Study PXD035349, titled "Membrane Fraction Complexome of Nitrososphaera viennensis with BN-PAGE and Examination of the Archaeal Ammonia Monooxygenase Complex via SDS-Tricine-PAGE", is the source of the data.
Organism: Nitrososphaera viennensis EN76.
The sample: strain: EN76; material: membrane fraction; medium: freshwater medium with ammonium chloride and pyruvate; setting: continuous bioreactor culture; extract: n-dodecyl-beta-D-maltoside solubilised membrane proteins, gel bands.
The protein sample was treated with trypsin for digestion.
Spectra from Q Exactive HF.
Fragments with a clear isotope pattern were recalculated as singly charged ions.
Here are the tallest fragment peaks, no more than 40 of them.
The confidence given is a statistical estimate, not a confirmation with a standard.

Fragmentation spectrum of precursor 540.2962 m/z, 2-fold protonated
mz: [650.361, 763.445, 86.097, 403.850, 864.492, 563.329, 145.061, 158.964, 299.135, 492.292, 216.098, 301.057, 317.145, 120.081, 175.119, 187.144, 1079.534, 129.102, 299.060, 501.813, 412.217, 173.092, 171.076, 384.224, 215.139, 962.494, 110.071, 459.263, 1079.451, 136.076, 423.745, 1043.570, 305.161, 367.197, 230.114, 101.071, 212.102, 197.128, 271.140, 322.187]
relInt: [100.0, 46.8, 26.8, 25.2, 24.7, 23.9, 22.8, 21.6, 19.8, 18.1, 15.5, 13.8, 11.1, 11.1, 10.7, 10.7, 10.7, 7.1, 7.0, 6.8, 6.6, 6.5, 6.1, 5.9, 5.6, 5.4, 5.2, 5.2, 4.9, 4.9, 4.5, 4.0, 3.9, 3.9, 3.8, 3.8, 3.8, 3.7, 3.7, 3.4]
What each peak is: y1 (175.119), y2 (322.187), y4 (492.292), y5 (563.329), y6 (650.361), y7 (763.445), y8 (864.492), b2 (145.061), b3 (216.098), b4 (317.145), y2-17 (305.161), y8-18(2+) (423.745), y9-18(2+) (459.263), b4-18 (299.135), b5-18 (412.217), internal-AT (173.092), internal-TL-28 (187.144), internal-TL-18 (197.128), internal-GAT-18 (212.102), internal-TL (215.139), internal-GAT (230.114), imm. L/I (86.097), imm. F (120.081)
Best candidate: SGATLSAGLFR 99%
Modifications: none
Formula: C47H78N14O15
Cleavages seen: 8 of 10
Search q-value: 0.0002
Protein: Undecaprenyl-diphosphatase (uppP, A0A060HHA0)
Location: 174-184
Protein's organism: Nitrososphaera viennensis